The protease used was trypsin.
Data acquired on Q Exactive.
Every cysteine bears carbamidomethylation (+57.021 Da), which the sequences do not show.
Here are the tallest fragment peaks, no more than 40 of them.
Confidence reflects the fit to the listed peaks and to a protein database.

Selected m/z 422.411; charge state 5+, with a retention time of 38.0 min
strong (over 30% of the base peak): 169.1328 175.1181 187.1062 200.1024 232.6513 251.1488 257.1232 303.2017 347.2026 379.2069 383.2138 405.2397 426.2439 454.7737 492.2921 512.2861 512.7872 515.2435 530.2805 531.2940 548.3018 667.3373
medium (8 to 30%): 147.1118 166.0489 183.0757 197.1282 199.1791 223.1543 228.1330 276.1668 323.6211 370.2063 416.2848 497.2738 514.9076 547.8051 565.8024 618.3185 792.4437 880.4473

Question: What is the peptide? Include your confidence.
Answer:
* AQGIPVDCHHLNVHFAHR, probability 0.99

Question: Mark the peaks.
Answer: 175.1181 y1 | 383.2138 y3 | 530.2805 y4 | 667.3373 y5 | 880.4473 y7 | 497.2738 y8++ | 565.8024 y9++ | 514.9076 y12+++ | 200.1024 b2 | 257.1232 b3 | 370.2063 b4 | 183.0757 b2-NH3 | 515.2435 y12+++ isotope

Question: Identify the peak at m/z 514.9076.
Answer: Peak m/z 514.9076 -> y12+++: the last 12 residues (DCHHLNVHFAHR), charge 3+.